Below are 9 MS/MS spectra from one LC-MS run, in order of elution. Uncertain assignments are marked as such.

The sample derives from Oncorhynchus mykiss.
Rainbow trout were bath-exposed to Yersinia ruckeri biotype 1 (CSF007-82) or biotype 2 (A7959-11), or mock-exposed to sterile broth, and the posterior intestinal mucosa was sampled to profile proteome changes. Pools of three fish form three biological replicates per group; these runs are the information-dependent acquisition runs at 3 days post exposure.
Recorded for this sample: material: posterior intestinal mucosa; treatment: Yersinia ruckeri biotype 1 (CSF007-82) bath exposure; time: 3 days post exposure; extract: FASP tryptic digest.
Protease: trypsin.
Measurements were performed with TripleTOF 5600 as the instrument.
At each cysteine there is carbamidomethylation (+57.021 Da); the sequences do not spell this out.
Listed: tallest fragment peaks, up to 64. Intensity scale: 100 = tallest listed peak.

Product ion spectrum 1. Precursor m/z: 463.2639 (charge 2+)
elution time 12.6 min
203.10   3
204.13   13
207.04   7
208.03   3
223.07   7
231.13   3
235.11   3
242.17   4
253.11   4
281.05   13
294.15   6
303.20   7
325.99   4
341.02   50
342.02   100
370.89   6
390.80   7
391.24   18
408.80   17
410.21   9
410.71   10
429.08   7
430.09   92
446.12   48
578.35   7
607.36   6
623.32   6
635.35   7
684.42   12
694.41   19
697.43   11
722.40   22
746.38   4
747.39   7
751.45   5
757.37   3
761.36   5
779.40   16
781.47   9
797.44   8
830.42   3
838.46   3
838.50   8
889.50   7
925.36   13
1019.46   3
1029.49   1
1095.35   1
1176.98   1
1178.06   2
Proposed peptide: SGPGRPAVGK
Confidence in the match: 90%
Calculated monoisotopic mass: 924.5141 Da | Mass error: -0.9 ppm
What each peak is:
b(8)	722.40
y(8)²⁺	391.24
y(2)	204.13
y(7)	684.42
y(8)	781.47
y(9)	838.50
y(3)	303.20
b(7)	623.32

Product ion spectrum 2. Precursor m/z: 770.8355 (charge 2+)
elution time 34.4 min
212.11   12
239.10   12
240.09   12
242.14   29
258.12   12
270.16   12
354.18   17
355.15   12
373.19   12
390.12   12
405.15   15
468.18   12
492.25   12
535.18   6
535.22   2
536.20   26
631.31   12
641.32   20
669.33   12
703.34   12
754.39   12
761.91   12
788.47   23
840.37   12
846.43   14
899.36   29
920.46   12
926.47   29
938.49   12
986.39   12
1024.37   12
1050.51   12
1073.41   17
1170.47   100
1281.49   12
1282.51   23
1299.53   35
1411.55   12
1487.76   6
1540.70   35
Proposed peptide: LQEPSSTFDNCDK
Confidence in the match: 90%
Calculated monoisotopic mass: 1539.6511 Da | Mass error: +3.4 ppm | Taxon: Oncorhynchus mykiss
What each peak is:
y(10)	1170.47
y(11)	1299.53
y(7)	899.36
y(11)-NH3	1282.51
y(9)	1073.41
y(3)-NH3	405.15
y(8)	986.39
y(11)-H2O	1281.49

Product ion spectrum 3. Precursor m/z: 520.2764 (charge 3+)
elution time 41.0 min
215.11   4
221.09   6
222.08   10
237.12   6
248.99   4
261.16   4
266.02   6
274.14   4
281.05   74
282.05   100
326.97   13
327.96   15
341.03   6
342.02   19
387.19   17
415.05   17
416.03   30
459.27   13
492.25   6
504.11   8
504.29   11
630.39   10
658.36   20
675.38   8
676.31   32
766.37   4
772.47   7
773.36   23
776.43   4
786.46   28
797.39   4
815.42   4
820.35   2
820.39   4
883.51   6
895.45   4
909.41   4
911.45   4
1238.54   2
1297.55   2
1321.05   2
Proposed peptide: RFSLPGKPPESMGR
Confidence in the match: 90%
Calculated monoisotopic mass: 1557.8086 Da | Mass error: -0.8 ppm
What each peak is:
y(6)	676.31
b(7)	786.46
y(7)	773.36
b(6)	658.36
y(7)²⁺	387.19
b(4)	504.29
b(8)	883.51
y(2)-NH3	215.11

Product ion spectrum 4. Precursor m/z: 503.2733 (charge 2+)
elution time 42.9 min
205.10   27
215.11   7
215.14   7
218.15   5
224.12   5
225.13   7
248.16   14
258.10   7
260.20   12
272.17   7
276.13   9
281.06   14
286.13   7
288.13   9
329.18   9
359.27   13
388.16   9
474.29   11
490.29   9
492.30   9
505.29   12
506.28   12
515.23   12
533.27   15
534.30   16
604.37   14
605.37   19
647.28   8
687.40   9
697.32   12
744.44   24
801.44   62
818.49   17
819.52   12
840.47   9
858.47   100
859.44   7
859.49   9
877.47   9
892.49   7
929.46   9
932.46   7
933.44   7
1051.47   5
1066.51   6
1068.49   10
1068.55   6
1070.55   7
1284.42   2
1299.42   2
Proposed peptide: FGGGNVDVLK
Confidence in the match: 99%
Calculated monoisotopic mass: 1004.5291 Da | Mass error: +2.9 ppm
What each peak is:
y(9)	858.47
y(8)	801.44
b(2)	205.10
y(7)	744.44
y(3)	359.27
y(2)	260.20
b(6)-NH3	515.23
y(4)	474.29
y(6)	687.40
y(9)-H2O	840.47
b(7)	647.28
b(9)	859.44

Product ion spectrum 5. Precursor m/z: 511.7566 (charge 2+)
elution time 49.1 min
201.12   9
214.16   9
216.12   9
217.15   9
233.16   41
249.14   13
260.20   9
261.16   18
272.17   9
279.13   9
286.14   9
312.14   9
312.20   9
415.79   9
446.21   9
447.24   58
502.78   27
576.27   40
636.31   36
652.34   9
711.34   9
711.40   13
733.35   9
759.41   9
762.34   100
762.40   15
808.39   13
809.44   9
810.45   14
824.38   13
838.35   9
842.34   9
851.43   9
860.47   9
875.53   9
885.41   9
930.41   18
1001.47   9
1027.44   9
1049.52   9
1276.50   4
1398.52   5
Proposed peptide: FLWEGSQR
Confidence in the match: 75%
Close rivals: FIWASQDR (confidence 10%)
The evidence is split between these peptides.
What each peak is (top candidate):
y(6)	762.34
b(3)	447.24
b(4)	576.27
b(2)	261.16

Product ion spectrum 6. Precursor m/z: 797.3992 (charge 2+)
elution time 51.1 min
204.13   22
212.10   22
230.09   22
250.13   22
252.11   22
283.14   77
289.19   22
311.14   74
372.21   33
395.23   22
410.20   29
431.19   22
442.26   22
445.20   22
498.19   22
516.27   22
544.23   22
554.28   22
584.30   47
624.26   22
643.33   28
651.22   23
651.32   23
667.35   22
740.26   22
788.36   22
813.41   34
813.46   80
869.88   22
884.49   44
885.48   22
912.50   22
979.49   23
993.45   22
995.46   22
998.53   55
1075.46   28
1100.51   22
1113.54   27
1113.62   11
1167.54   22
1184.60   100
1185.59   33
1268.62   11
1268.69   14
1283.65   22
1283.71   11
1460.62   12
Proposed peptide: FYVADNAPDALQAAK
Confidence in the match: 99%
Calculated monoisotopic mass: 1592.7835 Da | Mass error: +0.2 ppm
What each peak is:
y(12)	1184.60
y(8)	813.46
a(2)	283.14
b(2)	311.14
y(10)	998.53
y(9)	884.49
b(3)	410.20
y(11)	1113.54
y(3)	289.19
b(9)	993.45
y(13)	1283.65

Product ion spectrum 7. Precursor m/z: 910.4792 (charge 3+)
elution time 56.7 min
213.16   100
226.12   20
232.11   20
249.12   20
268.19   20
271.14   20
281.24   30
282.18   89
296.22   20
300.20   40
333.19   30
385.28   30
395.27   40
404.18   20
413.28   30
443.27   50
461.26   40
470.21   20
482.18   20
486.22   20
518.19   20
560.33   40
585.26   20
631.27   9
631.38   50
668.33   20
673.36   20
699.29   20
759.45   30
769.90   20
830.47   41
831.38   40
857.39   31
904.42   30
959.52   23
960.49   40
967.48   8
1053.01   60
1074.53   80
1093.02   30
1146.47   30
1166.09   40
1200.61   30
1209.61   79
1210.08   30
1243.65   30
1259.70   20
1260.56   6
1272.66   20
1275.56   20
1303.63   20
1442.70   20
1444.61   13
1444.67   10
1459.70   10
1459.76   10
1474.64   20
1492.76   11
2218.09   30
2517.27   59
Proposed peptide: VLVSLLTAGRDESNTVDEAQAVKDAK
Confidence in the match: 90%
Calculated monoisotopic mass: 2728.4243 Da | Mass error: -3.1 ppm
What each peak is:
b(2)	213.16
y(10)	1074.53
y(23)²⁺	1209.61
y(20)²⁺	1053.01
y(24)	2517.27
y(6)	631.38
y(8)	830.47
y(5)	560.33
y(22)²⁺	1166.09
y(21)	2218.09
y(7)	759.45
y(23)-H2O²⁺	1200.61
y(9)	959.52

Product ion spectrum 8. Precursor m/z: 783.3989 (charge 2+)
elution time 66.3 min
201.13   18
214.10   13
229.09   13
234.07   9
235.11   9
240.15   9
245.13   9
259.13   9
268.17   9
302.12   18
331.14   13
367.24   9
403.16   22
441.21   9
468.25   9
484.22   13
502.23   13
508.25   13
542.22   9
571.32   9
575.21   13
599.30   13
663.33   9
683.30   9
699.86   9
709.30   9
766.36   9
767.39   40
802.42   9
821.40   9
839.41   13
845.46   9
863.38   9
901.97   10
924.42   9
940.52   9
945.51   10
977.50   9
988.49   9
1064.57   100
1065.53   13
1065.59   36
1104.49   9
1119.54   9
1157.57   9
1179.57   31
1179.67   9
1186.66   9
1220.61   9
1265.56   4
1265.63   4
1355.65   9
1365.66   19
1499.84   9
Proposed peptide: VTWDPSLGEITGYK
Confidence in the match: 90%
Calculated monoisotopic mass: 1564.7773 Da | Mass error: +3.8 ppm
What each peak is:
y(10)	1064.57
y(7)	767.39
y(11)	1179.57
int TWD	403.16
y(12)	1365.66
b(2)	201.13
b(4)-H2O	484.22
b(4)	502.23
y(4)	468.25

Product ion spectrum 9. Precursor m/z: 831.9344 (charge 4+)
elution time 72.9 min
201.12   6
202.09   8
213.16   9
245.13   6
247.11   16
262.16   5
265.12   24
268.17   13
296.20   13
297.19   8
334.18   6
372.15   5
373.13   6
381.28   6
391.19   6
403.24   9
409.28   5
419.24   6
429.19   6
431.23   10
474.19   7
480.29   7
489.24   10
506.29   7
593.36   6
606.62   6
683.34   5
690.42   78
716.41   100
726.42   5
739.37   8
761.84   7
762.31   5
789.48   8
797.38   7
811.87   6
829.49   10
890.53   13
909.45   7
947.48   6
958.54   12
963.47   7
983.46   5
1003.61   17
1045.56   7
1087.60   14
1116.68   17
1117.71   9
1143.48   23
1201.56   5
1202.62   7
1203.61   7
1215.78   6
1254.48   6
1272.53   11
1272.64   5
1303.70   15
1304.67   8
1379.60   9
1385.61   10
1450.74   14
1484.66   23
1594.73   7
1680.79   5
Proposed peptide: EYPVVLECEDGERIPADHVILTVPLGYLK
Confidence in the match: 90%
Calculated monoisotopic mass: 3323.7112 Da | Mass error: -0.8 ppm | Taxon: Oncorhynchus mykiss
What each peak is:
y(6)	690.42
a(2)	265.12
y(9)	1003.61
y(10)	1116.68
int PVV	296.20
y(8)	890.53
int PLGY	431.23
b(4)	489.24
y(7)	789.48
y(5)²⁺	297.19
y(4)	480.29
y(11)	1215.78
int LGY	334.18
y(5)	593.36
b(3)-H2O	372.15
int PVVL	409.28